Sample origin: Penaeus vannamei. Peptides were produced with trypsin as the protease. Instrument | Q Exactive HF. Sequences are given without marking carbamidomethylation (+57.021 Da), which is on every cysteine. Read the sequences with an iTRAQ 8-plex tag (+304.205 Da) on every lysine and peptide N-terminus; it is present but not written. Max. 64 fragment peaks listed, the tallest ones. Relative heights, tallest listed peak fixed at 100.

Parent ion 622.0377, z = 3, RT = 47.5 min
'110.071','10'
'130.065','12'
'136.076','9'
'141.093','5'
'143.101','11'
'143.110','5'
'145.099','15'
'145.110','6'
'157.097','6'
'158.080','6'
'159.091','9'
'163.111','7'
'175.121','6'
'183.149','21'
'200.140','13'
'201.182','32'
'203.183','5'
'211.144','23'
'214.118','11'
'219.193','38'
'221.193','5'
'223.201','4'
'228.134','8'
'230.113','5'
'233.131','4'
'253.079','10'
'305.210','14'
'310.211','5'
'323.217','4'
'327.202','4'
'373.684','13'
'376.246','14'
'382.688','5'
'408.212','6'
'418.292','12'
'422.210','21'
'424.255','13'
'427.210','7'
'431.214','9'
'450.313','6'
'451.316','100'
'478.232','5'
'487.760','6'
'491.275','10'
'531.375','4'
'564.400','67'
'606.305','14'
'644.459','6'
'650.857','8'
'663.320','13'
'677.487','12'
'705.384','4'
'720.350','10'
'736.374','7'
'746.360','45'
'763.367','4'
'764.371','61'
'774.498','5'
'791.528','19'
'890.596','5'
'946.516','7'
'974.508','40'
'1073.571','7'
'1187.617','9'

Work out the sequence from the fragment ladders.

The precursor ion (m/z 622.0377, charge 3+) has a neutral mass of 1863.091 Da.

Starting from water plus a proton (19.018), the y series reads from the C-terminus:
y1 451.316: +432.298 = K(+304.21)
y2 564.400: +113.084 = L/I
y3 677.487: +113.087 = L/I
y4 791.528: +114.041 = N
y5 890.596: +99.068 = V
From the final y ion to the whole peptide (MH+): 973.50 = a stretch of undetermined residues

The b series goes from the N-terminus, and its starting value is a proton (1.007):
b1 376.246: +375.239 = A with the terminal +304.21
b2 491.275: +115.029 = D
b3 606.305: +115.030 = D
b4 663.320: +57.015 = G
b5 764.371: +101.051 = T
b7 974.508: +210.137 = a gap consistent with L/I + P
b8 1073.571: +99.063 = V
b9 1187.617: +114.046 = N
Final b -> MH+ less water: 658.47 = a stretch of undetermined residues

These steps get as far as ADDGT[gap 210.137]VNLLK, leaving the gaps open. Read L as L or I.

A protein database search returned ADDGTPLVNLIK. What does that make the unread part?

Gap 210.137 -> PL (210.137)
Calculated mass 1863.093 Da; observed 1863.091 Da.

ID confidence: very high, 99%
Ion assignments:
451.316 y(1)
564.400 y(2)
677.487 y(3)
791.528 y(4)
890.596 y(5)
376.246 b(1)
491.275 b(2)
606.305 b(3)
663.320 b(4)
764.371 b(5)
974.508 b(7)
1073.571 b(8)
1187.617 b(9)
774.498 y(4)-17
746.360 b(5)-18
736.374 a(5)
946.516 a(7)
183.149 int. PL-28
200.140 int. NL-28
211.144 int. PL
214.118 int. VN
228.134 int. NL
310.211 int. PLV
327.202 int. LVN
424.255 int. PLVN
305.210 whole tag